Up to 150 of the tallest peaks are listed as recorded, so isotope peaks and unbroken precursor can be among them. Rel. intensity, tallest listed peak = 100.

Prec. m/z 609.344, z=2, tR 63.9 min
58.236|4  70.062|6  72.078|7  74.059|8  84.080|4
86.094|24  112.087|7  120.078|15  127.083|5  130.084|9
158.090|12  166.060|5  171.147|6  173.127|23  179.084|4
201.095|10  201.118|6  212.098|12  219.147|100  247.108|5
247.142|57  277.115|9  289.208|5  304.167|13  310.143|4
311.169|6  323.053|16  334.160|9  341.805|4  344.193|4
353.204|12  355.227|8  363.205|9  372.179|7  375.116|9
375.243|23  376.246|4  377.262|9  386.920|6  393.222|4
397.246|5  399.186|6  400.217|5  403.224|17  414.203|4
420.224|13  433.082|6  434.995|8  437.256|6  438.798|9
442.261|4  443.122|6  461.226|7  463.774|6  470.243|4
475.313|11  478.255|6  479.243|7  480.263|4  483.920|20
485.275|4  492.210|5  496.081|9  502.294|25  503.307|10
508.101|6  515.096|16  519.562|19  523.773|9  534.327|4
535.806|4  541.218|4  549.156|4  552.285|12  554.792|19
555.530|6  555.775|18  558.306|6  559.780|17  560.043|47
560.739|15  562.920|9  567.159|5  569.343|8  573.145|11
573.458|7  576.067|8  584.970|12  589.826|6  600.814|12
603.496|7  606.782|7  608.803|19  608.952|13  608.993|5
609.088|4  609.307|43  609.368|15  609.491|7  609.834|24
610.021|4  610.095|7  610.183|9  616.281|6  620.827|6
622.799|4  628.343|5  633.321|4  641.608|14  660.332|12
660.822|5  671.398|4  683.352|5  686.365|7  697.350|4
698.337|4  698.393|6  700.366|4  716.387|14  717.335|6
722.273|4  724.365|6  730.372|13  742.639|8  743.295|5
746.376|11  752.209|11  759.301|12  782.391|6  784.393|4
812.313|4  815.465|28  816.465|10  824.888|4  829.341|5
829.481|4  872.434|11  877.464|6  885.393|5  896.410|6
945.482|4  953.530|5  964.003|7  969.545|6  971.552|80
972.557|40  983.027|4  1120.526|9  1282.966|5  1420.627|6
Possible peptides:
* FVGVVDVINQK (90%)
Modified residues: none
Formula: C56H92N14O16
Calculated monoisotopic mass: 1216.6816 Da
Share of listed intensity explained: 28%
Bond coverage: 7 of 10
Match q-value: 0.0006
From protein: Bifunctional aspartokinase/homoserine dehydrogenase (L484_012623, W9SHL2)
Stretches of unproven order: D6-V7, N9-K11
Interpreted peaks: 72.078: Imm-V, 84.080: Imm-K-NH3, 86.094: Imm-L/I, 120.078: Imm-F, 130.084: y1-NH3, 219.147: a2, 247.142: b2, 304.167: b3, 485.275: y4-NH3, 502.294: b5, 535.806: y10^2+, 698.393: b7-H2O, 716.387: b7, 815.465: y7, 816.465: y7 isotope, 829.481: b8, 953.530: y9-H2O, 971.552: y9, 972.557: y9 isotope

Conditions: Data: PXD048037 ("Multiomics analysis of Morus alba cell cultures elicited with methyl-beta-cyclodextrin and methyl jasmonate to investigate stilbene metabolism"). The sample material stems from Morus alba. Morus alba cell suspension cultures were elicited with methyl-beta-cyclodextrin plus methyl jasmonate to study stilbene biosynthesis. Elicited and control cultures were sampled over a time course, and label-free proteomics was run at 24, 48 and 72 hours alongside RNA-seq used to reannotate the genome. Lyophilized cells washed, phenol protein extraction, methanol/ammonium acetate precipitation, trypsin digestion, C18 cleanup; Agilent 1290 UHPLC with AdvanceBio Peptide mapping column, 3-40% ACN gradient, 6550 iFunnel Q-TOF, Auto MS/MS top 20, label-free. Conditions of this sample: material: suspension culture cells; extract: total protein, phenol extraction, tryptic digest. Enzyme: trypsin. Acquisition: CID on 6550 iFunnel Q-TOF LC/MS.